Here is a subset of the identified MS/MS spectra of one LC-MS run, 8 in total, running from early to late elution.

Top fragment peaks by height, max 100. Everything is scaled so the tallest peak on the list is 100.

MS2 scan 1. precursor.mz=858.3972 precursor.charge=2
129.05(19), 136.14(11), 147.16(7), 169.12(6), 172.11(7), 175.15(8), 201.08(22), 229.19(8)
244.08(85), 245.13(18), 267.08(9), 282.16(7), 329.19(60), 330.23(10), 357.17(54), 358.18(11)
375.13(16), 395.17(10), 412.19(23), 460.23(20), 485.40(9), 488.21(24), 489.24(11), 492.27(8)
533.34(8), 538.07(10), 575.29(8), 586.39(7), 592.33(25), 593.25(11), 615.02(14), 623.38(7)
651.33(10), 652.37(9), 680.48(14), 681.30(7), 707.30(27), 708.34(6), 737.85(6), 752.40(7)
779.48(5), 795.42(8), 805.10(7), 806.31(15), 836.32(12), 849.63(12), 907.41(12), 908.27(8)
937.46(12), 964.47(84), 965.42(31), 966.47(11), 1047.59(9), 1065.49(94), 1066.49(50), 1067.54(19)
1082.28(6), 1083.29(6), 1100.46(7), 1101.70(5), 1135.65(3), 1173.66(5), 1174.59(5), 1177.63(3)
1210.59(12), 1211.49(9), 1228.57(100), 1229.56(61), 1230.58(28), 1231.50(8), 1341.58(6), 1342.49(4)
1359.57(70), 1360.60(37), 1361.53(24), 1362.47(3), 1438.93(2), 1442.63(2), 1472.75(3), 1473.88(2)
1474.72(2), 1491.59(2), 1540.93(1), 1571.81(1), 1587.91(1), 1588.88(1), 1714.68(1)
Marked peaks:
| m/z | ion |
|---|---|
| 147.16 | y1 |
| 489.24 | y3 |
| 592.33 | y4 |
| 707.30 | y5 |
| 806.31 | y6 |
| 907.41 | y7 |
| 964.47 | y8 |
| 1065.49 | y9 |
| 533.34 | y9++ |
| 1228.57 | y10 |
| 615.02 | y10++ |
| 1359.57 | y11 |
| 680.48 | y11++ |
| 1472.75 | y12 |
| 129.05 | b2 |
| 244.08 | b3 |
| 357.17 | b4 |
| 488.21 | b5 |
| 651.33 | b6 |
| 752.40 | b7 |
| 575.29 | y4-NH3 |
| 1047.59 | y9-H2O |
| 1210.59 | y10-H2O |
| 1341.58 | y11-H2O |
| 329.19 | a4 |
| 460.23 | a5 |
| 623.38 | a6 |
| 849.63 | parent-H2O++ |
| 136.14 | immonium Y |
| 358.18 | b4 iso1 |
| 593.25 | y4 iso1 |
| 708.34 | y5 iso1 |
| 908.27 | y7 iso1 |
| 965.42 | y8 iso1 |
| 1066.49 | y9 iso1 |
| 1229.56 | y10 iso1 |
| 1360.60 | y11 iso1 |
| 1473.88 | y12 iso1 |
Ranking:
1. GADIMYTGTVDCWRK [90%]
Measured neutral mass: 1714.780 Da

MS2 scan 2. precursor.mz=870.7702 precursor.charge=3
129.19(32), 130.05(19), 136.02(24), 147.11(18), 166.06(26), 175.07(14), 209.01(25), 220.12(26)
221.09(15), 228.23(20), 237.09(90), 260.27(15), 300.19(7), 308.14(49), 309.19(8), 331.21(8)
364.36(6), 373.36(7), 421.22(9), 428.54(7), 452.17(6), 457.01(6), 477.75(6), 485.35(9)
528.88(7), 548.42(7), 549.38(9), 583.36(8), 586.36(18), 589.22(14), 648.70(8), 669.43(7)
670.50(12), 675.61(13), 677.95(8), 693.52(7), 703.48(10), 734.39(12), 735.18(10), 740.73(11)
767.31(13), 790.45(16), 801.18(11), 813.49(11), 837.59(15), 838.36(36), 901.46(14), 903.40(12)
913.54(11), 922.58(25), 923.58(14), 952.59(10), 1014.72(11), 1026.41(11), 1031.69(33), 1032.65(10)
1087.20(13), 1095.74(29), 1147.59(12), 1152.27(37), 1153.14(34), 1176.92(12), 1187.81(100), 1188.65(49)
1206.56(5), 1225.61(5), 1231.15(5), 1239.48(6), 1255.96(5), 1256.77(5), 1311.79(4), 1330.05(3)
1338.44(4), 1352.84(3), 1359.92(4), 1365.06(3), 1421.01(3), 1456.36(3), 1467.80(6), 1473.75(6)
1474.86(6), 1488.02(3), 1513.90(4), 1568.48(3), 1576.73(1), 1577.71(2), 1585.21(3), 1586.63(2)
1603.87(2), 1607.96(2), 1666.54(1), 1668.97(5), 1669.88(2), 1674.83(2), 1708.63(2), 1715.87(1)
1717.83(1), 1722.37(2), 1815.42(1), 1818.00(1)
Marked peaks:
| m/z | ion |
|---|---|
| 147.11 | y1 |
| 260.27 | y2 |
| 373.36 | y3 |
| 589.22 | y5 |
| 903.40 | y8 |
| 452.17 | y8++ |
| 1473.75 | y13 |
| 922.58 | y16++ |
| 1095.74 | y19++ |
| 1152.27 | y20++ |
| 1187.81 | y21++ |
| 237.09 | b2 |
| 308.14 | b3 |
| 421.22 | b4 |
| 549.38 | b5 |
| 767.31 | b7 |
| 675.61 | b12++ |
| 790.45 | b14++ |
| 129.19 | y1-H2O |
| 485.35 | y4-NH3 |
| 670.50 | y6-H2O |
| 913.54 | y16-H2O++ |
| 220.12 | b2-NH3 |
| 740.73 | b13++ or b20-H2O+++ |
| 1031.69 | y18++ or y9 |
| 1474.86 | y13 iso1 |
Ranking:
1. VHAIQCDVRDPDMVQNTVSELIK [90%]
Measured neutral mass: 2609.289 Da

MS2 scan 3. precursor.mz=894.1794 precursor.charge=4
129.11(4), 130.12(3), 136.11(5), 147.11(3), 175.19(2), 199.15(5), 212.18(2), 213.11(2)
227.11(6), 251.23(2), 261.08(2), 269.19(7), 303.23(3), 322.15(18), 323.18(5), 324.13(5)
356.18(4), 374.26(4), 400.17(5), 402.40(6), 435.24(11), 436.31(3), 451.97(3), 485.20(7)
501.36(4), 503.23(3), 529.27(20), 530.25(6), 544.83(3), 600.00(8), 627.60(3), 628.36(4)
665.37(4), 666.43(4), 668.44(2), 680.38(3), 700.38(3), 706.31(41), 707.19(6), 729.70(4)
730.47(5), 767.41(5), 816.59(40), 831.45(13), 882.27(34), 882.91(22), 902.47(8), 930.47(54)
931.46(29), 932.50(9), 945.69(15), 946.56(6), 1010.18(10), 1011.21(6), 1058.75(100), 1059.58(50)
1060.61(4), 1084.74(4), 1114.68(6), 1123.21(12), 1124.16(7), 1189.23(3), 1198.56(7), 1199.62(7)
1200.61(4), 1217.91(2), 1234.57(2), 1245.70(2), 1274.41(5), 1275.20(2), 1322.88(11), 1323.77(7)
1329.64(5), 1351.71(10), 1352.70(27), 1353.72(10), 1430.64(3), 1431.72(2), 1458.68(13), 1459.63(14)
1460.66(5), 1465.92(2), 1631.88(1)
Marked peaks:
| m/z | ion |
|---|---|
| 147.11 | y1 |
| 303.23 | y3 |
| 374.26 | y4 |
| 503.23 | y5 |
| 1631.88 | y16 |
| 816.59 | y16++ |
| 945.69 | y18++ |
| 1010.18 | y19++ |
| 1058.75 | y20++ |
| 706.31 | y20+++ |
| 1123.21 | y21++ |
| 1245.70 | y24++ |
| 1322.88 | y26++ |
| 882.27 | y26+++ |
| 261.08 | b2 |
| 831.45 | b6 |
| 930.47 | b7 |
| 1084.74 | b9 |
| 1198.56 | b11 |
| 600.00 | b11++ |
| 1329.64 | b12 |
| 665.37 | b12++ |
| 1458.68 | b13 |
| 129.11 | y1-H2O |
| 356.18 | y4-H2O |
| 485.20 | y5-H2O |
| 1459.63 | y14-H2O |
| 902.47 | a7 |
| 931.46 | b7 iso1 |
| 1199.62 | b11 iso1 |
| 1460.66 | y14-H2O iso1 |
Ranking:
1. YPDRWIVPGGGMEPEEEPGGAAVREVYEEAGVK [99%]
Calculated monoisotopic mass: 3572.6882 Da | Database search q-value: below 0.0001 | Measured neutral mass: 3572.688 Da

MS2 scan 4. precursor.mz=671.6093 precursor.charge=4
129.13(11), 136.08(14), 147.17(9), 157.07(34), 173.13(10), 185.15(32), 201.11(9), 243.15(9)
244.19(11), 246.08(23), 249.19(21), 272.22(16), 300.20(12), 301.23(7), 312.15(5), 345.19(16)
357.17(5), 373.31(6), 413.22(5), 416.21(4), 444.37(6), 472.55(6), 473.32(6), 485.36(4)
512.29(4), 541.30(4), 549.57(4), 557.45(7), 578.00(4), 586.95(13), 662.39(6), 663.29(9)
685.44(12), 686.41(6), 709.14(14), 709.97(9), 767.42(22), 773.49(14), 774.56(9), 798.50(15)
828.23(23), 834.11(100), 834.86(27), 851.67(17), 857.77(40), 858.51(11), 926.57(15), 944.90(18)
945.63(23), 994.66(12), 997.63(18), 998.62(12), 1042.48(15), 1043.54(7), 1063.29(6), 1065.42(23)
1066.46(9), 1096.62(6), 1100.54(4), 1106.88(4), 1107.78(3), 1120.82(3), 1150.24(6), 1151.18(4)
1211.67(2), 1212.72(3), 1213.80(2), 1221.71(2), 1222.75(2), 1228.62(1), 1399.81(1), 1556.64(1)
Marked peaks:
| m/z | ion |
|---|---|
| 147.17 | y1 |
| 373.31 | y3 |
| 586.95 | y10++ |
| 709.14 | y12++ |
| 773.49 | y13++ |
| 994.66 | y17++ |
| 1063.29 | y18++ |
| 1106.88 | y19++ |
| 1150.24 | y20++ |
| 834.11 | y22+++ |
| 857.77 | y23+++ |
| 185.15 | b2 |
| 272.22 | b3 |
| 1212.72 | b22++ |
| 129.13 | y1-H2O |
| 243.15 | y2-NH3 |
| 926.57 | y8-H2O |
| 541.30 | b6-H2O |
| 157.07 | a2 |
| 244.19 | a3 |
| 444.37 | a5 |
| 997.63 | a10 |
| 767.42 | y20+++ or a8 |
| 944.90 | y16++ or y8 |
Ranking:
1. LASLSSHVTELEEDLDTARKDLIK [99%]
Calculated monoisotopic mass: 2682.4076 Da | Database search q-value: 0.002 | Measured neutral mass: 2682.408 Da

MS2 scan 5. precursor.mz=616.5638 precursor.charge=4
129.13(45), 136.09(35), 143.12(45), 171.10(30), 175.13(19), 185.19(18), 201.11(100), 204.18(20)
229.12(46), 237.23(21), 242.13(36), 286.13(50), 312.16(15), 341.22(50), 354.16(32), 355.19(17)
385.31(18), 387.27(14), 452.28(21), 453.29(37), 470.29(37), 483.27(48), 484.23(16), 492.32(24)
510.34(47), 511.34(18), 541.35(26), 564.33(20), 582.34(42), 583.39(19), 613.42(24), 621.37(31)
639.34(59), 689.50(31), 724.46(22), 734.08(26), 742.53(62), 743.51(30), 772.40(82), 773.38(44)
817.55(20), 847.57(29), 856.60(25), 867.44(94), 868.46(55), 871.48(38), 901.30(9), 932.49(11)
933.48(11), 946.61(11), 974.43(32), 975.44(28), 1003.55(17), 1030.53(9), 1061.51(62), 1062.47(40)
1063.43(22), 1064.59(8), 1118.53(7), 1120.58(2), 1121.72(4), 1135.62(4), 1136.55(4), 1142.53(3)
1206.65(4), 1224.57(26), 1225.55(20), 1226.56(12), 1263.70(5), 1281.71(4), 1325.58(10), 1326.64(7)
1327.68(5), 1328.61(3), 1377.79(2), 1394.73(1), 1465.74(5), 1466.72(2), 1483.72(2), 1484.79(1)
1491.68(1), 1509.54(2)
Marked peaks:
| m/z | ion |
|---|---|
| 204.18 | y2 |
| 341.22 | y3 |
| 171.10 | y3++ |
| 772.40 | y7 |
| 871.48 | y8 |
| 974.43 | y9 |
| 1061.51 | y10 |
| 1224.57 | y11 |
| 1325.58 | y12 |
| 1483.72 | y14 |
| 742.53 | y14++ |
| 856.60 | y16++ |
| 483.27 | b5 |
| 242.13 | b5++ |
| 582.34 | b6 |
| 639.34 | b7 |
| 867.44 | b9 |
| 129.13 | y1-H2O |
| 452.28 | y4-NH3 |
| 1206.65 | y11-H2O |
| 1465.74 | y14-H2O |
| 847.57 | y16-H2O++ |
| 932.49 | y18-H2O++ |
| 564.33 | b6-H2O |
| 621.37 | b7-H2O |
| 1120.58 | b12-H2O |
| 724.46 | a8 |
| 136.09 | immonium Y |
| 484.23 | b5 iso1 |
| 583.39 | b6 iso1 |
| 773.38 | y7 iso1 |
| 868.46 | b9 iso1 |
| 1062.47 | y10 iso1 |
| 1225.55 | y11 iso1 |
| 1326.64 | y12 iso1 |
| 1466.72 | y14-H2O iso1 |
| 1484.79 | y14 iso1 |
Ranking:
1. [+42.0106]-SKGPAVGIDLGTTYSCVGVFQHGK [90%]
Measured neutral mass: 2462.226 Da

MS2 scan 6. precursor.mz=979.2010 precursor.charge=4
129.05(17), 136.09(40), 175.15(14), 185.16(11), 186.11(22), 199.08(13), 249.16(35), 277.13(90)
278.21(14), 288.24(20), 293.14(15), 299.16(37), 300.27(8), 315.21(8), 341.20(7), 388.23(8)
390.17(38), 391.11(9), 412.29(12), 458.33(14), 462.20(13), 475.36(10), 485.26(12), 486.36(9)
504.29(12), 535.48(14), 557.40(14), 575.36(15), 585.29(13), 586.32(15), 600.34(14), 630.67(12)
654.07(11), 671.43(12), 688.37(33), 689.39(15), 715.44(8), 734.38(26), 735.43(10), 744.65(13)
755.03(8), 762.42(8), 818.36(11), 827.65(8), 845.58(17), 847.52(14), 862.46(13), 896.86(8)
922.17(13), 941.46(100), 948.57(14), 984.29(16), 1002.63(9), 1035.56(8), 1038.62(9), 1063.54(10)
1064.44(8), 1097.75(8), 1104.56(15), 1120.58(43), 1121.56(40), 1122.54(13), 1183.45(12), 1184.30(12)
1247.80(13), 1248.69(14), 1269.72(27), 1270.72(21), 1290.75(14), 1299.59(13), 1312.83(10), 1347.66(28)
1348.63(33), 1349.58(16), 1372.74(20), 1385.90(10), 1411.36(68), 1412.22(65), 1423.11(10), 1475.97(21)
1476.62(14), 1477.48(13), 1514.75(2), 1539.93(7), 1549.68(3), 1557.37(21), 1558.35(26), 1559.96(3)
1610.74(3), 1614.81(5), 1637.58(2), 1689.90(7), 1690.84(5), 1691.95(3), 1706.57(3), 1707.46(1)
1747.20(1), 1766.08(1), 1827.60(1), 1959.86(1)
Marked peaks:
| m/z | ion |
|---|---|
| 388.23 | y6++ |
| 862.46 | y7 |
| 1104.56 | y9 |
| 1348.63 | y11 |
| 1689.90 | y14 |
| 1002.63 | y16++ |
| 1183.45 | y19++ |
| 1247.80 | y20++ |
| 1411.36 | y23++ |
| 941.46 | y23+++ |
| 1475.97 | y24++ |
| 984.29 | y24+++ |
| 1557.37 | y25++ |
| 1038.62 | y25+++ |
| 1706.57 | y28++ |
| 277.13 | b2 |
| 390.17 | b3 |
| 688.37 | b6 |
| 1549.68 | b13 |
| 129.05 | y1-H2O |
| 485.26 | b4-H2O |
| 600.34 | b5-NH3 |
| 671.43 | b6-NH3 |
| 249.16 | a2 |
| 475.36 | a4 |
| 136.09 | immonium Y |
| 391.11 | b3 iso1 |
| 689.39 | b6 iso1 |
| 1349.58 | y11 iso1 |
| 1690.84 | y14 iso1 |
Ranking:
1. FEIINAIYEPTEEECEWKPDEEDEISEELKEK [90%]
Measured neutral mass: 3912.775 Da

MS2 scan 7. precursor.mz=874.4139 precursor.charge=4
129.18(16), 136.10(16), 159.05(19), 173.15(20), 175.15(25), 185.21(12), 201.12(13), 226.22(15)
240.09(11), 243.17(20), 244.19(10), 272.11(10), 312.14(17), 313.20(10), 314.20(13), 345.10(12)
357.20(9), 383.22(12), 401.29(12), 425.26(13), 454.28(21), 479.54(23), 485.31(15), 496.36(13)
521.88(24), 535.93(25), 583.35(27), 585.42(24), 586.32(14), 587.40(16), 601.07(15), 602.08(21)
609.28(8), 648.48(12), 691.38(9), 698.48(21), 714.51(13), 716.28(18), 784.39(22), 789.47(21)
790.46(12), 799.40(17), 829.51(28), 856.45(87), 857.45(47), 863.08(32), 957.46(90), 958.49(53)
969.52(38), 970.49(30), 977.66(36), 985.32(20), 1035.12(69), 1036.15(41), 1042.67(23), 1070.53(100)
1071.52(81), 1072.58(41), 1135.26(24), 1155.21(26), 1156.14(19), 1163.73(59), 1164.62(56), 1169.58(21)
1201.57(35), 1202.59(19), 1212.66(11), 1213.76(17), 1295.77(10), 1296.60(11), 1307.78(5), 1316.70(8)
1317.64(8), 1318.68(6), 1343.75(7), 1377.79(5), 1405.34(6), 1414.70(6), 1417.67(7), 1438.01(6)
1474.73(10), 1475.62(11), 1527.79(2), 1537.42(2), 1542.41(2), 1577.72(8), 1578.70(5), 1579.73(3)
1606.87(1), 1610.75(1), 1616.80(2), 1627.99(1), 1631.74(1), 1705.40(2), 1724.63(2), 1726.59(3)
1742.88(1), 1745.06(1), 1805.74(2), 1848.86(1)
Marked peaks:
| m/z | ion |
|---|---|
| 175.15 | y1 |
| 312.14 | y2 |
| 425.26 | y3 |
| 496.36 | y4 |
| 583.35 | y5 |
| 698.48 | y6 |
| 799.40 | y7 |
| 856.45 | y8 |
| 969.52 | y9 |
| 485.31 | y9++ |
| 1201.57 | y11 |
| 1316.70 | y12 |
| 1417.67 | y13 |
| 1474.73 | y14 |
| 1577.72 | y15 |
| 789.47 | y15++ |
| 863.08 | y16++ |
| 977.66 | y18++ |
| 1035.12 | y19++ |
| 1135.26 | y21++ |
| 1163.73 | y22++ |
| 716.28 | b6 |
| 829.51 | b7 |
| 957.46 | b9 |
| 479.54 | b9++ |
| 1169.58 | b11 |
| 585.42 | b11++ |
| 1295.77 | b13-H2O |
| 1296.60 | b13-NH3 |
| 535.93 | b10++ or y10++ |
| 1070.53 | y10 or b10 |
| 136.10 | immonium Y |
| 857.45 | y8 iso1 |
| 958.49 | b9 iso1 |
| 970.49 | y9 iso1 |
| 1202.59 | y11 iso1 |
| 1317.64 | y12 iso1 |
| 1475.62 | y14 iso1 |
| 1578.70 | y15 iso1 |
Ranking:
1. TYSHLNIAGLVGSIDNDFCGTDMTIGTDSALHR [90%]
Measured neutral mass: 3493.626 Da

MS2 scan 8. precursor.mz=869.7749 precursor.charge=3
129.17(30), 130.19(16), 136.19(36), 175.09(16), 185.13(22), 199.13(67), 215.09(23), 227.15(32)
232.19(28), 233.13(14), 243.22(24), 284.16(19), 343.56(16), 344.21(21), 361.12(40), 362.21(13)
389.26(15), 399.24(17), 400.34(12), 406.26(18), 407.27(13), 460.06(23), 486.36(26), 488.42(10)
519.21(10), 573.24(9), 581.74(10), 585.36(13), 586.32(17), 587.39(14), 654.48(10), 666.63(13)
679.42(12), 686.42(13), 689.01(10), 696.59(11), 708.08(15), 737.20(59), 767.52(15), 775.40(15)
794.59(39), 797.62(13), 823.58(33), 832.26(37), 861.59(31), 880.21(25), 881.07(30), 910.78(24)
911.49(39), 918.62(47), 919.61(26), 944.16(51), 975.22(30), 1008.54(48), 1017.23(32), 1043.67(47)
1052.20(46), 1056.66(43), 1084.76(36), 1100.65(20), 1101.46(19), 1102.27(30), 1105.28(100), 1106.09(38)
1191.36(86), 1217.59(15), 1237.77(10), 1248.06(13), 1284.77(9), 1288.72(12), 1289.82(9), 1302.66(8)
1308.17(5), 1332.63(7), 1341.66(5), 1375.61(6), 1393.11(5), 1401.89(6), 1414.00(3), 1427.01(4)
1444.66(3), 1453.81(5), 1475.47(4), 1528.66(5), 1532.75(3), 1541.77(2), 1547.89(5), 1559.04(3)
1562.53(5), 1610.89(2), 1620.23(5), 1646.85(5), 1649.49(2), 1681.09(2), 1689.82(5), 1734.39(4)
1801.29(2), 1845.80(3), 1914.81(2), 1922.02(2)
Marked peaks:
| m/z | ion |
|---|---|
| 175.09 | y1 |
| 573.24 | y4 |
| 686.42 | y5 |
| 581.74 | y9++ |
| 797.62 | y13++ |
| 861.59 | y14++ |
| 910.78 | y15++ |
| 975.22 | y16++ |
| 1056.66 | y17++ |
| 1105.28 | y18++ |
| 737.20 | y18+++ |
| 775.40 | y19+++ |
| 1191.36 | y20++ |
| 794.59 | y20+++ |
| 1248.06 | y21++ |
| 832.26 | y21+++ |
| 227.15 | b2 |
| 284.16 | b3 |
| 399.24 | b4 |
| 1922.02 | b17 |
| 1217.59 | b21++ |
| 689.01 | y11-H2O++ |
| 199.13 | a2 |
| 136.19 | immonium Y |
Ranking:
1. IIGDPYKVQQACEMVMDILRER [90%]
Measured neutral mass: 2606.303 Da

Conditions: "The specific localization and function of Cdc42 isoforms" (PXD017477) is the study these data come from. Biological source: Homo sapiens. GFP-Trap pull-down from transfected HEK cell lysates, on-bead trypsin/LysC digestion, C18 StageTip desalting; nanoLC C18 50 cm, 100 min gradient, Orbitrap Fusion with HCD and ion-trap MS/MS; Sequest HT/Proteome Discoverer search results (.msf). Sample conditions: strain: HEK; material: cell lysate; extract: GFP-Trap immunoprecipitation, on-bead trypsin/LysC digest; time: 2 days after transfection. The sample was digested using trypsin. Spectra were recorded on Orbitrap Fusion using HCD fragmentation. Fragment masses are of low resolution, good to about 0.5 m/z.